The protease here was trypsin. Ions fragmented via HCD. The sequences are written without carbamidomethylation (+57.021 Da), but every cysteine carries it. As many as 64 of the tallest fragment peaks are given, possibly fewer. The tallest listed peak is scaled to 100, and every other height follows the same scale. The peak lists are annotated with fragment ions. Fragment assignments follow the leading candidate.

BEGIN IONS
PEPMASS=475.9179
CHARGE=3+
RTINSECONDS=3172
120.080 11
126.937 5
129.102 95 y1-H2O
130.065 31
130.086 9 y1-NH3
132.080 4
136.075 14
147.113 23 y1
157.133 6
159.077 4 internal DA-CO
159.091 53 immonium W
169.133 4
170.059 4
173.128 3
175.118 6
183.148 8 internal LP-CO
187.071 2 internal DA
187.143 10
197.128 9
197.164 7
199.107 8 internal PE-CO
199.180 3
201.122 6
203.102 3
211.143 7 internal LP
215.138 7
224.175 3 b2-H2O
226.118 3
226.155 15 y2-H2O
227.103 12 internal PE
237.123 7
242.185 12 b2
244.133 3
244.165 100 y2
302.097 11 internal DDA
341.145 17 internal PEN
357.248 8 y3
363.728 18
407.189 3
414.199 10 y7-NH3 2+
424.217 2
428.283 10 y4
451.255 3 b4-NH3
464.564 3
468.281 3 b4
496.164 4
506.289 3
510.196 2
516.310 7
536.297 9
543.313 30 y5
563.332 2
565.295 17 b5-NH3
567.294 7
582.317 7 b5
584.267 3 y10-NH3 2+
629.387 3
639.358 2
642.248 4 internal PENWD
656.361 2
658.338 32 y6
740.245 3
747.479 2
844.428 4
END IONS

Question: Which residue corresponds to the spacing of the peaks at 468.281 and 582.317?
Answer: The step is 114.036; asparagine (N) has residue mass 114.043 and matches it.

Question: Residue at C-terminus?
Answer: Lysine [K].

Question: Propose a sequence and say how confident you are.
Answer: KLPENWDDALPK
Assignment confidence: firm
Also possible: none

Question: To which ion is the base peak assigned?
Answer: The annotation at m/z 244.165 is y2, which stands for the last 2 residues (PK), charge 1+.